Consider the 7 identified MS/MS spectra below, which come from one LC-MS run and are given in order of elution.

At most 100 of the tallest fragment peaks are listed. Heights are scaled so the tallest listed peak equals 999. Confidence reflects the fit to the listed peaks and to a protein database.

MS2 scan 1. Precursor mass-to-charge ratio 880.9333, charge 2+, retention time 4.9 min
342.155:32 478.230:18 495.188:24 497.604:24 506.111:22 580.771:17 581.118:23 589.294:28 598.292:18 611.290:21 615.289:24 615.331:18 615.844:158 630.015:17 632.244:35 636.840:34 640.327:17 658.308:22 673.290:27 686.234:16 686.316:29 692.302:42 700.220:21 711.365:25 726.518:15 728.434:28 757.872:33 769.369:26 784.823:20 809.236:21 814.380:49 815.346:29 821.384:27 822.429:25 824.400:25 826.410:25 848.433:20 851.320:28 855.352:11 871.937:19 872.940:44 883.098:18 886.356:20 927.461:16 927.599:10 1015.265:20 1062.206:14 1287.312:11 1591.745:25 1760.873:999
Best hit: LGSPENIHVQAHSESR 0.90
Error: -4.6 ppm; Residues the ladder does not order: G2-N6, S13-R16
Ion assignments: 478.23 -> y4 | 615.29 -> y5 | 686.32 -> y6 | 814.38 -> y7 | 824.40 -> y15++ | 598.29 -> b6 | 711.37 -> b7 | 848.43 -> b8 | 871.94 -> parent-H2O++ | 1760.87 -> parent

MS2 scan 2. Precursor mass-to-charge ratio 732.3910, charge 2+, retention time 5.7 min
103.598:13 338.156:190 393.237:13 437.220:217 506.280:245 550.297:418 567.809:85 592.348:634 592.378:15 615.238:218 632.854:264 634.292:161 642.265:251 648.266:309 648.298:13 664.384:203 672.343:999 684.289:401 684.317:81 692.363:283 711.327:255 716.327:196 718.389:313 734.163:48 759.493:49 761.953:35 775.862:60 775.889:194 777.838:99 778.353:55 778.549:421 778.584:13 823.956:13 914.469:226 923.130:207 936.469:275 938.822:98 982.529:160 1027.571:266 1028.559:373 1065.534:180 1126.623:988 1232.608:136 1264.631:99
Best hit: EAHVILEGSQPAGR 0.85
Error: +10.0 ppm; Residues the ladder does not order: E1-H3, L6-E7, G8-S9, Q10-A12, G13-R14
Ion assignments: 672.34 -> y7 | 914.47 -> y9 | 1027.57 -> y10 | 1126.62 -> y11 | 437.22 -> b4 | 550.30 -> b5 | 936.47 -> b9 | 1232.61 -> b12

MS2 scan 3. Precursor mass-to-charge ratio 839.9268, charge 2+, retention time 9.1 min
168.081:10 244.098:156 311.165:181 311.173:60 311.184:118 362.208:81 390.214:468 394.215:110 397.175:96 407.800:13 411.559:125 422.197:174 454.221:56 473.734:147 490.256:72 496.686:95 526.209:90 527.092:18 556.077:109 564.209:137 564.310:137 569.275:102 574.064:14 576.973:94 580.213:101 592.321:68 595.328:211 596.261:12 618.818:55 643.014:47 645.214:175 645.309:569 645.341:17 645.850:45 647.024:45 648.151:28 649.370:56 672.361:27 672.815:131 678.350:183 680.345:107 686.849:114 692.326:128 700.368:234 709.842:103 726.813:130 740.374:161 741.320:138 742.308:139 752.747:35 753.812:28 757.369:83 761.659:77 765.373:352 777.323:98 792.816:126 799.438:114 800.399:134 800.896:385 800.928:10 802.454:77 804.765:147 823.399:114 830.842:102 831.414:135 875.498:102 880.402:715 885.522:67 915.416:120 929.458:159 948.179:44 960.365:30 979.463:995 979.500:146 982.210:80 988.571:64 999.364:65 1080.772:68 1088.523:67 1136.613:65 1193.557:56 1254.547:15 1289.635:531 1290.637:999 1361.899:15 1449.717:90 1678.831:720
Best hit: FLEPNVVDSSTQNTK 0.99
Error: +10.8 ppm; Residues the ladder does not order: F1-L2, P4-V6, N13-K15
Ion assignments: 362.21 -> y3 | 490.26 -> y4 | 678.35 -> y6 | 765.37 -> y7 | 880.40 -> y8 | 979.46 -> y9 | 1289.64 -> y12 | 645.31 -> y12++ | 709.84 -> y13++ | 700.37 -> b6 | 799.44 -> b7 | 1088.52 -> b10 | 757.37 -> y14-H2O++ | 831.41 -> parent-NH3++ | 1678.83 -> parent | 311.17 -> int(PNV)

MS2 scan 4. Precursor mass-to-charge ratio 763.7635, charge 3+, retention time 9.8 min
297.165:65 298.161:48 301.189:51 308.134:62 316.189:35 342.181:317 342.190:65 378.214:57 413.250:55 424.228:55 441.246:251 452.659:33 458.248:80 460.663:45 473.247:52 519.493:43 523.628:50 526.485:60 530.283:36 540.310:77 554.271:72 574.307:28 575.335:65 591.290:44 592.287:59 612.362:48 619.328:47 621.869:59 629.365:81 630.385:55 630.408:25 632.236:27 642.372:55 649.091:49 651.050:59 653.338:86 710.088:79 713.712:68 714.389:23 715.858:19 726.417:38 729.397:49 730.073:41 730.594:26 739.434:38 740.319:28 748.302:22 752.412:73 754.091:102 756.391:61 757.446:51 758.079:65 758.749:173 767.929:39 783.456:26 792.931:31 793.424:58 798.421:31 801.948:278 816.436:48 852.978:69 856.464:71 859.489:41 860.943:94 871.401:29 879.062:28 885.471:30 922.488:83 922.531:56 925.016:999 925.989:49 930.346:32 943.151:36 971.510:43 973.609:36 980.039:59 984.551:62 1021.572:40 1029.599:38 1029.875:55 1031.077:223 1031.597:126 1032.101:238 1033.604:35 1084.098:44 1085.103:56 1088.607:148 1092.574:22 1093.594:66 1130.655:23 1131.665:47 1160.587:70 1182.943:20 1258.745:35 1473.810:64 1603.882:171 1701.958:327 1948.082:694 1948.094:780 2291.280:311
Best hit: NNLVFVQTDKPIYKPGQTVK 0.99
Error: +6.9 ppm; Residues the ladder does not order: Q7-D9, I12-Y13, P15-K20
Ion assignments: 629.37 -> y6 | 757.45 -> y7 | 1033.60 -> y9 | 1130.66 -> y10 | 1258.75 -> y11 | 801.95 -> y14++ | 1701.96 -> y15 | 925.02 -> y16++ | 1948.09 -> y17 | 1031.08 -> y18++ | 342.18 -> b3 | 441.25 -> b4 | 729.40 -> y13-NH3++ | 792.93 -> y14-H2O++ | 793.42 -> y14-NH3++ | 798.42 -> b7-NH3 | 413.25 -> a4 | 758.08 -> parent-NH3+++

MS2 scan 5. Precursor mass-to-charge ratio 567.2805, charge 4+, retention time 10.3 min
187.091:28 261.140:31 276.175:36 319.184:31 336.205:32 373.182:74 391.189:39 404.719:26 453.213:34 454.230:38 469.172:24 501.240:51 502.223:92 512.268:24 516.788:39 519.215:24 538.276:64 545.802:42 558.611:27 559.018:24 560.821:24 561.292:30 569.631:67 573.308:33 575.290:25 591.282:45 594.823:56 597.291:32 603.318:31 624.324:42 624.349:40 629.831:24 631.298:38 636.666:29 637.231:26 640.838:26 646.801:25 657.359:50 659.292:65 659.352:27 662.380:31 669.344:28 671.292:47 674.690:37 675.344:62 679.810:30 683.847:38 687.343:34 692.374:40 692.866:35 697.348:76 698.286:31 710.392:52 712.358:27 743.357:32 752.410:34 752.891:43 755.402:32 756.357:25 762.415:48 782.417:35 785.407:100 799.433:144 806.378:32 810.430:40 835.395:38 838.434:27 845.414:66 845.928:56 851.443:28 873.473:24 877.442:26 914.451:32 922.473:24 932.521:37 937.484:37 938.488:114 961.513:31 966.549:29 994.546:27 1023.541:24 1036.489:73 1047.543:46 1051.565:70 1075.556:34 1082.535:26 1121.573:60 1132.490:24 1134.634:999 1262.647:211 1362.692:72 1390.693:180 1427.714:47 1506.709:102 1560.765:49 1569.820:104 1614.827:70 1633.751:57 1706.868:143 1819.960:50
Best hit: DEDSIHWQRPEIQLQEDK 0.90
Error: +11.8 ppm; Residues the ladder does not order: D1-E2, D3-S4, Q8-E11, Q13-Q15, E16-K18
Ion assignments: 391.19 -> y3 | 873.47 -> y7 | 692.37 -> y11++ | 1569.82 -> y12 | 785.41 -> y12++ | 1706.87 -> y13 | 569.63 -> y13+++ | 1819.96 -> y14 | 674.69 -> y16+++ | 1506.71 -> b12 | 373.18 -> y3-H2O | 187.09 -> y3-H2O++ | 501.24 -> y4-H2O | 502.22 -> y4-NH3 | 743.36 -> y6-NH3 | 1082.54 -> y9-NH3 | 683.85 -> y11-NH3++ | 845.41 -> y13-NH3++

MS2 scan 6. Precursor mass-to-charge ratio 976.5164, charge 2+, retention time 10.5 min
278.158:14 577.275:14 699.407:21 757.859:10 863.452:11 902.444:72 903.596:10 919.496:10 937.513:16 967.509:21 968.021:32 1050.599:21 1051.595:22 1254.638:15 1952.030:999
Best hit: GGIVLTGTHTLPVEQGNMK 0.90
Error: -0.7 ppm; Residues the ladder does not order: I3-T8, H9-T10, P12-E14, Q15-N17, M18-K19
Ion assignments: 278.16 -> y2 | 577.28 -> y5 | 902.44 -> y8 | 919.50 -> y17++ | 699.41 -> b8 | 937.51 -> b10 | 1050.60 -> b11 | 967.51 -> parent-H2O++ | 1952.03 -> parent | 1051.60 -> b11 isotope

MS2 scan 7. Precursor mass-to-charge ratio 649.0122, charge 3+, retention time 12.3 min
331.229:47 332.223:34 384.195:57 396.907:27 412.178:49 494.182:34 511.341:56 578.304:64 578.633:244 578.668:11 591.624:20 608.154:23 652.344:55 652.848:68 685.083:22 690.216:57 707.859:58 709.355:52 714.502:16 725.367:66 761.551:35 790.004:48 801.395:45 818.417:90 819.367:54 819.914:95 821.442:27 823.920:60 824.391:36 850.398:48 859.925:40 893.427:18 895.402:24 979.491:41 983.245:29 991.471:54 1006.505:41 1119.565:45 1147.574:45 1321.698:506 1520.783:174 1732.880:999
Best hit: LVPDAQPSLLSSFSGDRR 0.90
Error: +4.3 ppm; Residues the ladder does not order: L1-V2, P7-S11, S12-R18
Ion assignments: 824.39 -> y7 | 1321.70 -> y12 | 725.37 -> y13++ | 1520.78 -> y14 | 818.42 -> y15++ | 1732.88 -> y16 | 893.43 -> y8-H2O | 1006.51 -> y9-H2O | 652.34 -> y12-H2O++ | 652.85 -> y12-NH3++

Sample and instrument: The proteins were cleaved with trypsin.